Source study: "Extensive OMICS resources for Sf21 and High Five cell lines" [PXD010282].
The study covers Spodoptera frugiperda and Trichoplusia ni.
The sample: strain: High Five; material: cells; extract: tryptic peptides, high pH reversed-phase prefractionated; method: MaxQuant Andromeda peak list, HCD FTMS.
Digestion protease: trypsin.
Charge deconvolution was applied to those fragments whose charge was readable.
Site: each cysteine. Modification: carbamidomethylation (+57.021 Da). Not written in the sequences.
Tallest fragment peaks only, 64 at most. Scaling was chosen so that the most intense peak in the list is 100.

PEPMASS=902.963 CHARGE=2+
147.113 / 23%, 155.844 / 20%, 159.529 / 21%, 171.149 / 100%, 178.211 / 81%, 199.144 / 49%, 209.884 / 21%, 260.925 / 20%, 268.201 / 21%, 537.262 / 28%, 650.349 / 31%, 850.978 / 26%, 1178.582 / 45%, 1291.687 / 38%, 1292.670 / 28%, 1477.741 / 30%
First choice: VVEGEIDDAGTTTTVAVK
How sure: very likely
Other contenders: n/a
Mods: none
Elemental formula: C76H129N19O31
Intensity explained: 49%
Backbone bonds with an ion: 5 of 17
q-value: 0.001
Organism: Trichoplusia ni
Order not fixed by the main ion series: G4-E5, D7-V17
Peak assignments:
- 147.11: y1
- 1178.58: y12
- 1291.69: y13
- 1477.74: y15
- 199.14: b2
- 171.15: a2